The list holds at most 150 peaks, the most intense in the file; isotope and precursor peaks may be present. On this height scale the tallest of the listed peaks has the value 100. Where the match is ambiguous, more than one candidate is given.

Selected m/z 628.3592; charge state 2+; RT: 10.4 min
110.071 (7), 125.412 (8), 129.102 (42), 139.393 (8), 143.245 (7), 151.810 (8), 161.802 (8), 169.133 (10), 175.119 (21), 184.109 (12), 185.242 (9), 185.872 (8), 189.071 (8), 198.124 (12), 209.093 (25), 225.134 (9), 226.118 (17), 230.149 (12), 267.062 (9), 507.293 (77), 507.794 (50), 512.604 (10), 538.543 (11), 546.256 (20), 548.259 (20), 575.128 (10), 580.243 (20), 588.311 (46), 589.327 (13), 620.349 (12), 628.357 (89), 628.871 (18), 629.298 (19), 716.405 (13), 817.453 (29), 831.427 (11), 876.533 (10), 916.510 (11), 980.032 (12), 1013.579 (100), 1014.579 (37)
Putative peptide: NKPVTKPASGTR (0.98)
Molecular formula: C53H94N18O17 | Precursor mass error: -0.5 ppm | Matched intensity: 57% | Backbone bonds with an ion: 5 of 11 | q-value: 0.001 | From protein: DnaJ homolog shv (shv, Q9VPQ2) | Neutral mass: 1254.704 Da
Explained peaks: {"175.119": "y1", "588.311": "y6", "716.405": "y7", "817.453": "y8", "1013.579": "y10", "507.293": "y10^2+", "225.134": "b2-18", "226.118": "b2-17", "628.357": "prec^2+", "230.149": "internal-TK", "507.794": "y10^2+ 13C", "1014.579": "y10 13C"}

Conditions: Taxonomy: Drosophila melanogaster. Proteins were subjected to digestion with trypsin.